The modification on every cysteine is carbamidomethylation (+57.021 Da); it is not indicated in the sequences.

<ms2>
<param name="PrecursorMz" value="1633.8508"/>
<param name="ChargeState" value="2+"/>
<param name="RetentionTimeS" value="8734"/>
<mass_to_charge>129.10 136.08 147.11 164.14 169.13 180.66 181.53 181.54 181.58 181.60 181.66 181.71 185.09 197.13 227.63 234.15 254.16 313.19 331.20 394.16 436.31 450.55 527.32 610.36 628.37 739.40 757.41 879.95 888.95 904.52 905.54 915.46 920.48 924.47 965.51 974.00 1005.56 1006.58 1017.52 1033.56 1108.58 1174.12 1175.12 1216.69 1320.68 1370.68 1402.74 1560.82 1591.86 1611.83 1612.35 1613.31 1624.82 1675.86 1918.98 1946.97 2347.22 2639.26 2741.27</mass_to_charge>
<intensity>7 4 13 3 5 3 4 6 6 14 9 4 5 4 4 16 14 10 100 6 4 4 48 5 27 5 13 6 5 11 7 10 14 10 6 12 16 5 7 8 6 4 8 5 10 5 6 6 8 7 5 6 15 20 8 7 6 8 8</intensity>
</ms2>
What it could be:
1) RPPLPTLETPNWSADTAVSSILYETPVPSK (good, 90%)
Chemical formula: C148H232N36O47
Monoisotopic mass: 3265.6871 Da
Precursor error: -0.0 ppm
Intensity explained: 79%
Bonds covered: 19 of 29
Order taken from the database: R1-P2, P3-E8, P10-N11, S13-A14, S20-I21, P26-V27
Labelled peaks:
y1 +K 147.11
y2 +S 234.15
y3 +P 331.20
y5 +PV 527.32
y6 +T 628.37
y7 +E 757.41
y8 +Y 920.48
y9 +L 1033.56
y12 +SSI 1320.68
y15 +TAV 1591.86
b2 +RP 254.16
b8 904.52
b9 +T 1005.56
b11 +PN 1216.69
b12 +W 1402.74
b14 +SA 1560.82
b15 +D 1675.86
b16++ +T 888.95
b17++ +A 924.47
b18 +V 1946.97
b18++ 974.00
b19++ +S 1017.52
b22 +SIL 2347.22
b22++ 1174.12
b25++ +YET 1370.68
y1-H2O 129.10
y3-H2O 313.19
y6-H2O 610.36
y7-H2O 739.40
b16-H2O++ 879.95
b17-H2O++ 915.46
b21-H2O++ 1108.58
prec-H2O++ 1624.82
int PV-CO 169.13
int PS 185.09
int PV 197.13
int YET 394.16
Imm-Y 136.08

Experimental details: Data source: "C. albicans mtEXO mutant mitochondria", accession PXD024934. The sample was sourced from Candida albicans. Proteins were cut into peptides with trypsin. Fragment spectra were generated by HCD and measured on LTQ Orbitrap Elite.